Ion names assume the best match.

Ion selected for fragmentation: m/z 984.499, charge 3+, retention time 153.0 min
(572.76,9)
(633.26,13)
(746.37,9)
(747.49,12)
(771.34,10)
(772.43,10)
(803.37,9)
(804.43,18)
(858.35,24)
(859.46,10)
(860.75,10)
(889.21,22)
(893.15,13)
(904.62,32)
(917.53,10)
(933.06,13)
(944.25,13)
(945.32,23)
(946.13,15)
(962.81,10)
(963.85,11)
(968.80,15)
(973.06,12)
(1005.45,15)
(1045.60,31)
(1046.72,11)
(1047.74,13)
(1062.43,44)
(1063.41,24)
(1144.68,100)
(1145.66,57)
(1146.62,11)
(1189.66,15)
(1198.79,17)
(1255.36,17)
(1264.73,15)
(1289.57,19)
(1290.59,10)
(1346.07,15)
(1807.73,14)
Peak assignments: y6 = 771.34, y7 = 858.35, y8 = 1005.45, y9 = 1062.43, y12 = 1289.57, y16 = 1807.73, y16++ = 904.62, b5 = 747.49, b6 = 804.43, b7 = 917.53, b8 = 1045.60, b9 = 1144.68, b14++ = 860.75, b15++ = 889.21, b18++ = 1047.74, b21++ = 1198.79, b23++ = 1346.07, b21-H2O++ = 1189.66, b22-H2O++ = 1255.36, y7 isotope = 859.46, b8 isotope = 1046.72, y9 isotope = 1063.41, b9 isotope = 1145.66, y12 isotope = 1290.59
Sequence: [TMT6plex]-SLGLFGLQVPEEYGGLGFSNTMYSR - 90%
Elemental formula: C131[13C]4H204N31[15N]O40S; Calculated mass: 2950.4738 Da; Bonds covered: 14 of 24; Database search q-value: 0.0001; Protein's organism: Homo sapiens; Order taken from the database: S1-F5, P10-Y13, N20-T21, M22-Y23, S24-R25

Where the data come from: In terms of species, the sample is from Homo sapiens. Sample conditions: fraction: 5. The digesting enzyme was trypsin. Fragmentation: CID; instrument: Orbitrap Fusion Lumos. Expect fragment mass errors of up to 0.5 m/z.